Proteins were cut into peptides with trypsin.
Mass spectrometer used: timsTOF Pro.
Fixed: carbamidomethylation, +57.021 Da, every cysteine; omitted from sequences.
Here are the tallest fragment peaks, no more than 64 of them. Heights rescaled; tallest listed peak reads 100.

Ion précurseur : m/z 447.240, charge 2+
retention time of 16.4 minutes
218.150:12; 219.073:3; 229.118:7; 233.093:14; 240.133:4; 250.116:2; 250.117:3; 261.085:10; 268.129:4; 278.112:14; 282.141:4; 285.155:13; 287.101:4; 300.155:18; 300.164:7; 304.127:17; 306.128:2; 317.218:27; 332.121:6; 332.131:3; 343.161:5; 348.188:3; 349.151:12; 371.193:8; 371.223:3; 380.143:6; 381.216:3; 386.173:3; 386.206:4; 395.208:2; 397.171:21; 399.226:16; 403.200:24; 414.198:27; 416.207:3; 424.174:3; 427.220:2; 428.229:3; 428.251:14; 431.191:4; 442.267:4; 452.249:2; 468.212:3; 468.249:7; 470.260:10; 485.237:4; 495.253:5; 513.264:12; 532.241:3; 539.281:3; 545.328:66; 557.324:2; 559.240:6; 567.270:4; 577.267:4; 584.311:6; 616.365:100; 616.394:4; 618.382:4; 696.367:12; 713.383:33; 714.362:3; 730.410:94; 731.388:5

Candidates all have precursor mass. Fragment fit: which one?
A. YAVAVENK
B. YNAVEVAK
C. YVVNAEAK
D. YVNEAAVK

(B)
b and y ions that find a matching peak: 1 for A, 8 for B, 2 for C and 3 for D.

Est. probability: 99%
Labelled peaks: y2+ (218.15), y3+ (317.22), y5+ (545.33), y6+ (616.37), y7+ (730.41), b2+ (278.11), b3+ (349.15), b5+ (577.27), y4-H2O+ (428.25), y7-NH3+ (713.38), b2-NH3+ (261.09), b3-NH3+ (332.12), b4-NH3+ (431.19), a2+ (250.12), internal VE (229.12), internal NAV (285.16), internal AVE (300.16), internal AVEV (399.23), internal NAVE (414.20)